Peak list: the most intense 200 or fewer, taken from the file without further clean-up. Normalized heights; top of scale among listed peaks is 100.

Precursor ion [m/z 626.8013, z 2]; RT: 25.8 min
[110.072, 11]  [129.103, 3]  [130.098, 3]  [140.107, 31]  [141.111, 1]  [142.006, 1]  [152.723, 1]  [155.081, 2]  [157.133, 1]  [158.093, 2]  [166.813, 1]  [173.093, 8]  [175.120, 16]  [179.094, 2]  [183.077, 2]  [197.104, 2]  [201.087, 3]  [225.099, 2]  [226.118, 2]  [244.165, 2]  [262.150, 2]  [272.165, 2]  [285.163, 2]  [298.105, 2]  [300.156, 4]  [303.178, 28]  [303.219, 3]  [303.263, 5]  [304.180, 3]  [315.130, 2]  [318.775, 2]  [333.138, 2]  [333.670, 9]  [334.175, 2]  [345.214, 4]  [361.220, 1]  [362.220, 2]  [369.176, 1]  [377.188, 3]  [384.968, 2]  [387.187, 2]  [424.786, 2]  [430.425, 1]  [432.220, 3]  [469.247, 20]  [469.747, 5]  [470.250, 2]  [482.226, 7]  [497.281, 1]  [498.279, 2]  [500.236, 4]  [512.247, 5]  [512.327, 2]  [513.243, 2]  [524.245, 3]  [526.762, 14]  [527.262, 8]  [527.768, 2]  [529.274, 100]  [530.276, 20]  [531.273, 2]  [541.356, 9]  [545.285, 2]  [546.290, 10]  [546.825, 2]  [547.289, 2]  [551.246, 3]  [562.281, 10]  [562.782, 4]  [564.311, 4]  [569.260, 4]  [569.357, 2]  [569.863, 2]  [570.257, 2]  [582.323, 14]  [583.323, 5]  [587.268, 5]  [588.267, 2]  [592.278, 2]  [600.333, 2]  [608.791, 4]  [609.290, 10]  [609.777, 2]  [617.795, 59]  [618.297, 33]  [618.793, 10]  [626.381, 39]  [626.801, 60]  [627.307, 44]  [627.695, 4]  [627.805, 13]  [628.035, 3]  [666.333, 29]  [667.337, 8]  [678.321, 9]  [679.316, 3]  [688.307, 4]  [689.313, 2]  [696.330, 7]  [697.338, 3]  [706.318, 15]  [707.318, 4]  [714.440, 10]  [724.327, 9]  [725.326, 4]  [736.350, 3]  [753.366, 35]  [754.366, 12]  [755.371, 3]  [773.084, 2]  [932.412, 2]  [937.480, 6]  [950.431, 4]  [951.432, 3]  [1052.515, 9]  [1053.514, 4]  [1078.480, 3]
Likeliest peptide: EADK(prop)SHPEQR, very likely
Modifications: propionylation on K4 | Chemical formula: C51H81N17O20 | Mass error: +2.9 ppm | Share of listed intensity explained: 74% | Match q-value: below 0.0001 | Protein: Na(+)/H(+) exchange regulatory cofactor NHE-RF1 (NHERF1, O14745) | Organism: Homo sapiens | Precursor neutral mass: 1251.588 Da | Residues whose order the peaks leave open: none
Assignments: 529.274 = y4 | 626.801 = prec^2 | 617.795 = prec-H2O^2 | 627.307 = prec^2 M+1 | 753.366 = y6 | 618.297 = prec-H2O^2 M+1 | 666.333 = y5 | 303.178 = y2 | 469.247 = y7^2 | 530.276 = y4 M+1 | 175.120 = y1 | 706.318 = b6-H2O | 526.762 = y8^2 | 627.805 = prec^2 M+2 | 754.366 = y6 M+1 | 110.072 = imm(H) | 562.281 = y9^2 | 618.793 = prec-H2O^2 M+2 | 724.327 = b6 | 1052.515 = y8 | 333.670 = y5^2 | 667.337 = y5 M+1 | 173.093 = a2 | 527.262 = y8^2 M+1 | 482.226 = b4-H2O | 696.330 = a6 | 937.480 = y7 | 512.247 = y4-NH3 | 469.747 = y7^2 M+1 | 587.268 = b5 | 707.318 = b6-H2O M+1 | 562.782 = y9^2 M+1 | 725.326 = b6 M+1 | 569.260 = b5-H2O | 500.236 = b4 | 1053.514 = y8 M+1 | 300.156 = DK(prop) internal | 950.431 = b8 | 755.371 = y6 M+2 | 304.180 = y2 M+1 | 432.220 = y3 | 201.087 = b2 | 377.188 = y6^2 | 951.432 = b8 M+1 | 697.338 = a6 M+1 | 524.245 = DK(prop)SH internal | 1078.480 = b9 | 527.768 = y8^2 M+2 | 183.077 = b2-H2O | 387.187 = DK(prop)S internal | 932.412 = b8-H2O | 158.093 = y1-NH3 | 298.105 = b3-H2O | 470.250 = y7^2 M+2 | 588.267 = b5 M+1 | 334.175 = y5^2 M+1 | 225.099 = SH internal | 197.104 = SH-CO internal | 369.176 = DK(prop)S-H2O internal

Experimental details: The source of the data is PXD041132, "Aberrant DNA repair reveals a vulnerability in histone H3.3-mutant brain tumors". The sample is from Homo sapiens. The peptides result from digestion with trypsin. For these measurements the instrument was Q Exactive HF and fragmentation was done by HCD.